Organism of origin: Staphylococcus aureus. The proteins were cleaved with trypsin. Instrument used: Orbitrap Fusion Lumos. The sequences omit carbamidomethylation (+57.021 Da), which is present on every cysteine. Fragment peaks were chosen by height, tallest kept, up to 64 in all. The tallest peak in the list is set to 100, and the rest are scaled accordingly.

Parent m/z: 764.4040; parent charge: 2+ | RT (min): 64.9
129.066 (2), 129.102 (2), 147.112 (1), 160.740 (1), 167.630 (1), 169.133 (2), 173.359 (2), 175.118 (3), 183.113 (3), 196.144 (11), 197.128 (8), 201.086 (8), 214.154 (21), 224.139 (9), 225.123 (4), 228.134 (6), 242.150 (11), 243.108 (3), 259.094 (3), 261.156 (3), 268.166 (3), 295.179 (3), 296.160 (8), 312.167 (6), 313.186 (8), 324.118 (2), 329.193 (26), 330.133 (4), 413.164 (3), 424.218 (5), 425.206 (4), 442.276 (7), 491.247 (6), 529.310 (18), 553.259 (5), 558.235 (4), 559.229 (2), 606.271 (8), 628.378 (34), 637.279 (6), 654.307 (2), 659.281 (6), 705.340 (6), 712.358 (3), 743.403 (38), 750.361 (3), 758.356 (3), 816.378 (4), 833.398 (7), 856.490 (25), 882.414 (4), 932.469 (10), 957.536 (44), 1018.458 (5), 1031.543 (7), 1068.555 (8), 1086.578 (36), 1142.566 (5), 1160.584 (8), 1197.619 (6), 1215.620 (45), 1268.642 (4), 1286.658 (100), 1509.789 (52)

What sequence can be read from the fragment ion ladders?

Precursor record: m/z 764.4040 | charge 2+ | neutral mass 1526.793 Da.

y fragments, read from the C-terminus, starting with one water and one proton (19.018):
y1 175.118: +156.100 = R
y3 329.193: +154.075 = possibly G + P
y4 442.276: +113.083 = L/I
y5 529.310: +87.034 = S
y6 628.378: +99.068 = V
y7 743.403: +115.025 = D
y8 856.490: +113.087 = L/I
y9 957.536: +101.046 = T
y10 1086.578: +129.042 = E
y11 1215.620: +129.042 = E
y12 1286.658: +71.038 = A
Between the last y ion and the whole peptide (MH+): 241.14 = possibly L/I + Q

Here is the b series, read from the N-terminus and starting from a proton (1.007):
b2 242.150: +241.143 = possibly L/I + Q
b3 313.186: +71.036 = A

Result: <gap 241.143>AEETLDVSL<gap 154.075>R, incomplete where a mass is shown. Read L as L or I.

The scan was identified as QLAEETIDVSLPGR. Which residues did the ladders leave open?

241.143 = QL (calculated 241.143)
154.075 = PG (calculated 154.074)
Peptide mass: 1526.794 Da (calculated).

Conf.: 99%
Fragment annotation: 1286.658 y12+ | 1215.620 y11+ | 957.536 y9+ | 743.403 y7+ | 1086.578 y10+ | 628.378 y6+ | 329.193 y3+ | 856.490 y8+ | 214.154 a2+ | 529.310 y5+ | 242.150 b2+ | 224.139 b2-H2O+ | 296.160 b3-NH3+ | 313.186 b3+ | 201.086 int(AE) | 442.276 y4+ | 312.167 y3-NH3+ | 1197.619 y11-H2O+ | 424.218 b4-H2O+ | 553.259 b5-H2O+ | 882.414 b8-H2O+ | 1268.642 y12-H2O+ | 225.123 b2-NH3+ | 425.206 b4-NH3+ | 295.179 b3-H2O+ | 259.094 int(EE) | 175.118 y1+ | 268.166 int(LPG) | 654.307 b6-H2O+
Probable second peptide in the scan: M[+15.9949]GGNTVTVQNLEVVQVDTENK [z=3] - 147.112 y1+ | 261.156 y2+ | 491.247 y4+ | 606.271 y5+ | 705.340 y6+ | 833.398 y7+ | 932.469 y8+ | 1018.458 b10+ | 1160.584 y10+